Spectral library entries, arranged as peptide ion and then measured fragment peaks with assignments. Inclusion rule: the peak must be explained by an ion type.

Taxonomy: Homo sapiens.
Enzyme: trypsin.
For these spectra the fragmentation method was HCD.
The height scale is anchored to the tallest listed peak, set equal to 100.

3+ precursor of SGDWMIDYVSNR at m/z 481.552
104.053 6 immonium M
112.087 5 immonium R-17
117.066 4 a2
136.075 97 immonium Y
145.061 11 b2
158.092 10 y1-17
159.091 56 immonium W
175.119 38 y1
201.123 21 int. ID-28
202.082 9 int. SN
229.117 13 int. ID
251.103 33 int. DY-28
260.087 16 b3
272.135 10 y2-17
274.118 7 int. DW-28
279.096 10 int. DY
289.162 7 y2
290.131 7 int. WM-28
302.113 11 int. DW
318.128 6 int. WM
359.168 14 y3-17
376.193 100 y3
418.173 12 a4
446.165 15 b4
458.236 6 y4-17
475.261 55 y4
549.210 5 a5
559.193 6 b5-18
577.206 15 b5
638.324 42 y5
735.344 4 y6-18
753.351 42 y6
866.432 6 y7
Est. probability: 0.99

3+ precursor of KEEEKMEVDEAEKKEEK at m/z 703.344
102.055 8 immonium E
129.103 100 y1-18
130.087 13 y1-17
147.113 24 y1
185.092 14 b3-18^2
240.135 17 b2-18
258.146 17 b2
276.156 18 y2
387.187 10 b3
661.385 9 y5
697.334 13 precursor-18^3
790.439 7 y6
861.465 9 y7
916.934 8 b15^2
981.455 9 b16^2
1100.502 8 b9-18
1101.501 10 b9-18 isotope
1105.540 11 y9
Est. probability: 0.99